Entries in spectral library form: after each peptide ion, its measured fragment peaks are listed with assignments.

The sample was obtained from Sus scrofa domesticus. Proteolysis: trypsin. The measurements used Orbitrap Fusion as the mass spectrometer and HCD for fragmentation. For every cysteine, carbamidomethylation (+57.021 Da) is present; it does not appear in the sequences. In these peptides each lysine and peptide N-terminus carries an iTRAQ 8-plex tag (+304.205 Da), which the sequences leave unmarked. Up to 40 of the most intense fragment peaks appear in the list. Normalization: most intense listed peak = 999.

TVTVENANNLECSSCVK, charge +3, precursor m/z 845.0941
133.0433 120 <Imm-C(cam)>
141.0932 285
143.1016 224
145.0986 123
147.1102 285
159.1041 185
160.0885 109
175.1196 123
201.1800 374
203.1839 471
205.1906 165
219.1907 301
221.1945 354
223.2010 135
305.2070 280
388.2420 153
406.2553 263 <b1>
451.3138 999 <y1>
487.3166 108 <b2-18>
505.3265 419 <b2>
510.2892 226
550.3824 301 <y2>
588.3643 237 <b3-18>
606.3737 431 <b3>
615.8179 139
624.3293 216
680.8713 197
687.4355 195 <b4-18>
705.4414 452 <b4>
710.4141 211 <y3>
797.4432 243 <y4>
834.4832 483 <b5>
884.4764 281 <y5>
948.5265 318 <b6>
1019.5651 279 <b7>
1044.5084 295 <y6>
1133.6075 147 <b8>
1134.5967 108
1173.5475 242 <y7>
1247.6439 145 <b9>
Estimated confidence: 99%

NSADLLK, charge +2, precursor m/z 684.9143
139.0869 102
141.0936 278
143.1018 238
145.1000 105
145.1098 100
147.1101 271
149.1167 105
157.0973 71
159.1042 163
161.1106 88
163.1111 87
201.1794 587
203.1838 686
205.1905 263
219.1901 318
221.1943 367
223.2010 127
305.2078 192
419.2508 534 <b1>
451.3136 515 <y1>
478.2891 82 <a2>
488.2718 80 <b2-18>
506.2834 192 <b2>
564.3977 175 <y2>
577.3212 142 <b3>
675.3221 104 <b4-17>
677.4836 187 <y3>
692.3474 999 <b4>
777.4374 81 <a5>
792.5141 69 <y4>
805.4312 470 <b5>
918.5139 281 <b6>
950.5771 99 <y6>
1046.6028 69
1047.5984 113
1064.6208 534
1148.6321 70
1150.6405 69
1205.7043 71
1222.7224 81
Estimated confidence: 99%

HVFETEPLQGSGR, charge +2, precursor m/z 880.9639
110.0714 183 <Imm-H>
139.0869 152
141.0936 253
143.1018 197
147.1100 254
149.1167 131
159.1041 144
175.1192 222 <y1>
201.1805 306
203.1839 465
205.1905 218
219.1905 179
221.1942 251
223.2012 119
305.2076 236
362.2292 198
404.2773 142
414.2720 408 <a1>
442.2666 866 <b1>
477.2560 487
527.2597 136
534.2784 125
541.3354 235 <b2>
544.2839 239
591.2991 271
697.3652 145 <y7-17>
714.3903 608 <y7>
749.3678 146
944.4785 242 <y9>
1073.5215 159 <y10>
1074.5261 244
1171.5834 292
1220.5905 478 <y11>
1285.6273 642
1319.6608 428 <y12>
1329.6450 117
1439.6929 129
1456.7212 769
1457.7000 999
1615.7878 125
Estimated confidence: 99%